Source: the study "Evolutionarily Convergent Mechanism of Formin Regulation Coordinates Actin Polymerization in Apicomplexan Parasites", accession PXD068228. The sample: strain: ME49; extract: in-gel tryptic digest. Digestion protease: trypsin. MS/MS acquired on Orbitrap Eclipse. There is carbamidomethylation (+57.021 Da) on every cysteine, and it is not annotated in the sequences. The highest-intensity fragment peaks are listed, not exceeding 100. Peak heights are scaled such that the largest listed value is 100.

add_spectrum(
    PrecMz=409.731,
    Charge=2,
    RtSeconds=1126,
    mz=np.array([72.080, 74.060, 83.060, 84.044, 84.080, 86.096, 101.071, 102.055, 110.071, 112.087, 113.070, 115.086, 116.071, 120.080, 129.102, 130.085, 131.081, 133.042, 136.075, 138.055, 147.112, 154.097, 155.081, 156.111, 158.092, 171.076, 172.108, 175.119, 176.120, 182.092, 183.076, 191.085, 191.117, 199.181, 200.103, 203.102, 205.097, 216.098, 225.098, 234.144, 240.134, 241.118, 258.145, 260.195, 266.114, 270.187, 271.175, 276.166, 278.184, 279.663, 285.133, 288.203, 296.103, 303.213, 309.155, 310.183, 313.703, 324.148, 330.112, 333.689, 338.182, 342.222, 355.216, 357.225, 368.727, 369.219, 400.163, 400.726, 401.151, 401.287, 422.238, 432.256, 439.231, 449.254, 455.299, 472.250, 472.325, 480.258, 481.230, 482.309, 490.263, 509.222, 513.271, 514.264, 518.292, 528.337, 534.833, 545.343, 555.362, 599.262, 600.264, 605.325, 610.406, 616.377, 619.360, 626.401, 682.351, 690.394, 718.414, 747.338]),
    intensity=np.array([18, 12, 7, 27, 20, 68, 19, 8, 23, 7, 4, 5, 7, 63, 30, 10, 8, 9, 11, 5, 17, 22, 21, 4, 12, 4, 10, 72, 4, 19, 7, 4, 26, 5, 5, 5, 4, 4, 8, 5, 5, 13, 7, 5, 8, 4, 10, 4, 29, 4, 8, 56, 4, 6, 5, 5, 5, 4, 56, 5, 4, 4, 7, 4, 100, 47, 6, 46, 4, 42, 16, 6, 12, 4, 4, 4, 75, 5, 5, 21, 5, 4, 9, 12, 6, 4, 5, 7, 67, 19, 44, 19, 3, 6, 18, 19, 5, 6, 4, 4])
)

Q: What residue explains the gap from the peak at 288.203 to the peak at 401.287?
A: Gap: 113.084 | Match: leucine or isoleucine (L/I) | Residue mass: 113.084

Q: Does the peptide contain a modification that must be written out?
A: Yes. Modification list: oxidation on M3.

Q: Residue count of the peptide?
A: Number of residues: 7.

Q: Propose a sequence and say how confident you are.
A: QAM(+15.99)ALLR (99%)

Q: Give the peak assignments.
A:
175.119 → y1
288.203 → y2
401.287 → y3
472.325 → y4
619.360 → y5
310.183 → y5^2
690.394 → y6
200.103 → b2
158.092 → y1-NH3
271.175 → y2-NH3
455.299 → y4-NH3
555.362 → y5-CH4SO
278.184 → y5-CH4SO^2
626.401 → y6-CH4SO
182.092 → b2-H2O
183.076 → b2-NH3
330.112 → b3-NH3
400.163 → b4-H2O
401.151 → b4-NH3
101.071 → a1
172.108 → a2
400.726 → precursor-H2O^2
84.044 → immonium Q-NH3
86.096 → immonium L/I
112.087 → immonium R-NH3
176.120 → y1 isotope